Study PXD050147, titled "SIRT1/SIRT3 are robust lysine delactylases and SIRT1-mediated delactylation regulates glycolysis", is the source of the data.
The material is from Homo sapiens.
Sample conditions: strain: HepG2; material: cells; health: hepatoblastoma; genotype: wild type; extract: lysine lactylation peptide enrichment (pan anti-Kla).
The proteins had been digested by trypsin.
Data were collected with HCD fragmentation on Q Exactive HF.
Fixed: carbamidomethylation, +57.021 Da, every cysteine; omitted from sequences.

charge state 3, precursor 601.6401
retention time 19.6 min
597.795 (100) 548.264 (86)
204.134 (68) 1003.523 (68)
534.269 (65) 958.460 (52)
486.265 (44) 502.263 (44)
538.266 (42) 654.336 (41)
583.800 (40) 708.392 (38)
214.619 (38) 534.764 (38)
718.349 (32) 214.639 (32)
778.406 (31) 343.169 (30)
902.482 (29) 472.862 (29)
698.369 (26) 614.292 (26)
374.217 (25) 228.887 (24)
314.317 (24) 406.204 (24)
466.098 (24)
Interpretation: GREEAASK(lac)GHVIYEGK
Assignment confidence: probable
Modifications: lactylation on K8 | Chemical formula: C77H123N23O27 | Mass error: +1.4 ppm | Share of listed intensity explained: 42% | Bonds covered: 8 of 15 | Source protein: Nuclear receptor corepressor 1 (NCOR1, O75376) | Residues: 1200-1215 | Taxon: Homo sapiens | Observed mass: 1801.898 Da
Fragment ions: 204.13 -> y2, 343.17 -> b3, 548.26 -> b10++, 597.80 -> b11++, 614.29 -> b6, 654.34 -> b12++, 708.39 -> y6, 902.48 -> y8, 958.46 -> b9